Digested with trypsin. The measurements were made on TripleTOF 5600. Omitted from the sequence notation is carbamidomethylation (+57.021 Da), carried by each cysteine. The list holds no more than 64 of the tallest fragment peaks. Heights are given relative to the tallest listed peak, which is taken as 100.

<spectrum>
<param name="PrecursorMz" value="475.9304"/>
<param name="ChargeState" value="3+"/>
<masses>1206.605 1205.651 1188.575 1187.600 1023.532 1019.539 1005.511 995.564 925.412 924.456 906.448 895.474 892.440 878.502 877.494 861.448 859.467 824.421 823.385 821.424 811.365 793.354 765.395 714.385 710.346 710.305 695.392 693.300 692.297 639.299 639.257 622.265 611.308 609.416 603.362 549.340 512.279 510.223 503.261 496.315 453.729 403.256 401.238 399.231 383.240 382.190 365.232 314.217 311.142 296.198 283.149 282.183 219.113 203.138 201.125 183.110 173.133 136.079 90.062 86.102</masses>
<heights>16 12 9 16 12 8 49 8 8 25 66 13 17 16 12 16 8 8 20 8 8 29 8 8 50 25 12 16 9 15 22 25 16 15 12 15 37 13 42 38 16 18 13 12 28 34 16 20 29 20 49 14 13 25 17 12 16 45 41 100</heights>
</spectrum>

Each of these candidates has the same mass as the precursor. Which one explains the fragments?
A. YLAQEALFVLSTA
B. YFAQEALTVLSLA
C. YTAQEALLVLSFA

Pick B, YFAQEALTVLSLA.

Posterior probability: 99%
Peaks accounted for:
m/z 906.448: b8-H2O
m/z 283.149: a2
m/z 1005.511: b9-H2O
m/z 311.142: b2
m/z 924.456: b8
m/z 203.138: y2
m/z 710.305: b6
m/z 823.385: b7
m/z 403.256: y4
m/z 693.300: b6-NH3
m/z 1206.605: b11-NH3
m/z 401.238: TVLS internal
m/z 1023.532: b9
m/z 603.362: y6
m/z 692.297: b6-H2O